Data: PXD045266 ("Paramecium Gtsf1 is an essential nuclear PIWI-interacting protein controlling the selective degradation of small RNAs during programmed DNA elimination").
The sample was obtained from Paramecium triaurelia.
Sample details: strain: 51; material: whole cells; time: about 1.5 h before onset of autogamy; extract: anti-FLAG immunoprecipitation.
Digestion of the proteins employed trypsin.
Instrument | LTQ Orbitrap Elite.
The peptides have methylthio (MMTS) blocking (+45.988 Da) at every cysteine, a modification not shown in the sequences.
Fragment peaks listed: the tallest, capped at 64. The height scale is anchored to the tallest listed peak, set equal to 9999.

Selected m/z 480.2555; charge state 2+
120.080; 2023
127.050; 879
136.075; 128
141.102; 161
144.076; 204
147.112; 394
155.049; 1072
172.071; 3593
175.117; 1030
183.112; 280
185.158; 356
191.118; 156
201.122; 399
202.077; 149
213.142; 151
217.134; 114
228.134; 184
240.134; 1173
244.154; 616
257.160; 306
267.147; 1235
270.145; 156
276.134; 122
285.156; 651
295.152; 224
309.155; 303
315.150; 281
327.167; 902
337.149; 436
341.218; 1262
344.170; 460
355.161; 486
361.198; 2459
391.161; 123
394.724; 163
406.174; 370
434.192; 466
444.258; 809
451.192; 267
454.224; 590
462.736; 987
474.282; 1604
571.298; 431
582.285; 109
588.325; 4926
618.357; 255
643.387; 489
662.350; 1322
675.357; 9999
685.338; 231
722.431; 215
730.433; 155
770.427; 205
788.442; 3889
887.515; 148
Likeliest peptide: GNLSNIWR [almost certain, 99%]
Molecular formula: C42H66N14O12
Mass error: -2.1 ppm
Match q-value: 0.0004
Fragment assignments:
- 144.08: a(2)
- 172.07: b(2)
- 175.12: y(1)
- 183.11: internal LS-H2O
- 201.12: internal LS
- 228.13: internal NL
- 257.16: a(3)
- 267.15: b(3)-H2O
- 285.16: b(3)
- 344.17: y(2)-NH3
- 355.16: b(4)-NH3
- 361.20: y(2)
- 394.72: y(6)++
- 474.28: y(3)
- 571.30: y(4)-NH3
- 582.29: b(6)-NH3
- 588.33: y(4)
- 675.36: y(5)
- 770.43: y(6)-H2O
- 788.44: y(6)